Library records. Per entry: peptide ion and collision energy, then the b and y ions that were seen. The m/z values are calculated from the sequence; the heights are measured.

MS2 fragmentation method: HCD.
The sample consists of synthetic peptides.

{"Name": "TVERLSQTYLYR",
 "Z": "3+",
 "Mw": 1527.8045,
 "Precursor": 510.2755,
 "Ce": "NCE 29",
 "mass": [175.12, 201.12, 243.64, 307.67, 338.18, 343.70, 358.19, 407.72, 451.27, 458.25, 486.27, 596.32, 599.35, 600.33, 614.33, 664.85, 686.38, 714.39, 715.38, 814.44, 843.44, 915.49, 930.47, 1078.55],
 "rel_int": [58, 174, 8, 29, 91, 7, 10, 11, 208, 39, 33, 23, 16, 68, 223, 999, 45, 145, 186, 57, 18, 39, 13, 12],
 "ion": ["y1", "b2", "b4²⁺", "y4²⁺", "y2", "b6²⁺", "y5²⁺", "b7²⁺", "y3", "b8²⁺", "b4", "b10²⁺", "b5", "y9²⁺", "y4", "y10²⁺", "b6", "y11²⁺", "y5", "b7", "y6", "b8", "y7", "b9"]}

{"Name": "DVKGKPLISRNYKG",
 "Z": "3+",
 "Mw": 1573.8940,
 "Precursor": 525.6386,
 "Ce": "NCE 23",
 "mass": [204.13, 215.10, 369.73, 426.27, 524.30, 616.86, 680.91, 686.39, 724.37, 837.46],
 "rel_int": [63, 133, 57, 99, 248, 999, 771, 86, 112, 84],
 "ion": ["y2", "b2", "b7²⁺", "b8²⁺", "y9²⁺", "y11²⁺", "y12²⁺", "b12²⁺", "y6", "y7"]}

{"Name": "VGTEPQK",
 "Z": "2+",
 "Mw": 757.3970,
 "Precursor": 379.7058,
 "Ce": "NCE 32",
 "mass": [147.11, 157.10, 372.22, 659.34],
 "rel_int": [135, 204, 777, 999],
 "ion": ["y1", "b2", "y3", "y6"]}

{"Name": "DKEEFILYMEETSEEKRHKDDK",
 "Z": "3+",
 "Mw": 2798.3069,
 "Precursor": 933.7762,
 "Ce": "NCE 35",
 "mass": [147.11, 244.13, 262.14, 373.17, 377.17, 502.21, 505.26, 642.32, 649.28, 686.84, 751.37, 762.37, 798.42, 808.36, 875.45, 881.41, 926.52, 962.94, 1019.48, 1038.51, 1055.56, 1076.02, 1149.56, 1184.60, 1214.08, 1271.63, 1278.60, 1372.68],
 "rel_int": [686, 999, 598, 872, 495, 503, 255, 411, 325, 211, 269, 270, 379, 134, 201, 676, 431, 632, 744, 154, 268, 439, 392, 180, 202, 138, 217, 161],
 "ion": ["y1", "b2", "y2", "b3", "y3", "b4", "y4", "y5", "b5", "y11²⁺", "y12²⁺", "b6", "y6", "b13²⁺", "b7", "y14²⁺", "y7", "y15²⁺", "y16²⁺", "b8", "y8", "y17²⁺", "y18²⁺", "y9", "y19²⁺", "y10", "y20²⁺", "y11"]}

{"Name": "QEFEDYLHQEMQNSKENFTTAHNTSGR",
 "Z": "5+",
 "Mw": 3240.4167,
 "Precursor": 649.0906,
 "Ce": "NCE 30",
 "mass": [175.12, 258.11, 319.17, 336.16, 371.68, 420.22, 472.73, 517.25, 534.26, 546.27, 555.26, 603.29, 641.63, 667.81, 671.32, 727.33, 731.86, 742.36, 773.02, 775.37, 810.71, 832.39, 843.41, 944.45],
 "rel_int": [519, 275, 88, 695, 83, 442, 126, 125, 999, 131, 88, 307, 98, 432, 738, 420, 346, 806, 772, 416, 133, 285, 438, 277],
 "ion": ["y1", "b2", "y3", "y6²⁺", "y7²⁺", "y4", "y9²⁺", "y14³⁺", "y5", "y10²⁺", "y15³⁺", "y11²⁺", "y17³⁺", "y12²⁺", "y6", "y19³⁺", "y13²⁺", "y7", "y20³⁺", "y14²⁺", "y21³⁺", "y15²⁺", "y8", "y9"]}

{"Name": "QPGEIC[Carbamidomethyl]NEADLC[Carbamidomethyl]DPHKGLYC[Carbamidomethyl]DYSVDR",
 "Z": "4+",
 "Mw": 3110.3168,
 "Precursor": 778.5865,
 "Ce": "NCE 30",
 "mass": [175.12, 389.21, 476.25, 525.27, 537.25, 639.31, 688.32, 728.65, 754.34, 756.85, 799.34, 805.38, 809.68, 862.89, 900.72, 914.37, 942.90, 999.45, 1056.96, 1077.43, 1092.48, 1114.45, 1157.00, 1214.02, 1247.54, 1375.63],
 "rel_int": [160, 30, 255, 35, 96, 310, 141, 49, 188, 161, 50, 999, 39, 57, 51, 165, 266, 208, 333, 160, 267, 54, 37, 46, 233, 35],
 "ion": ["y1", "y3", "y4", "b5", "y13³⁺", "y5", "y11²⁺", "y18³⁺", "y6", "y12²⁺", "b7", "y13²⁺", "y20³⁺", "y14²⁺", "y22³⁺", "y7", "y15²⁺", "y16²⁺", "y17²⁺", "y8", "y18²⁺", "b10", "y19²⁺", "y20²⁺", "y10", "y11"]}

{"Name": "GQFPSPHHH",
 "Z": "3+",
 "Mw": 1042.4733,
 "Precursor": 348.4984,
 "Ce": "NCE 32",
 "mass": [156.08, 186.09, 215.60, 264.13, 293.14, 307.64, 356.17, 430.19, 527.25, 614.28, 711.33],
 "rel_int": [999, 389, 36, 231, 452, 80, 155, 281, 453, 208, 95],
 "ion": ["y1", "b2", "y3²⁺", "y4²⁺", "y2", "y5²⁺", "y6²⁺", "y3", "y4", "y5", "y6"]}

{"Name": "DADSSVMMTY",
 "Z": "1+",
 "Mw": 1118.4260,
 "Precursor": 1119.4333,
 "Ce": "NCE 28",
 "mass": [182.08, 187.07, 283.13, 302.10, 389.13, 414.17, 476.16, 545.21, 575.23, 644.28, 706.27, 837.31, 938.36],
 "rel_int": [47, 146, 542, 345, 311, 126, 376, 124, 999, 52, 984, 277, 178],
 "ion": ["y1", "b2", "y2", "b3", "b4", "y3", "b5", "y4", "b6", "y5", "b7", "b8", "b9"]}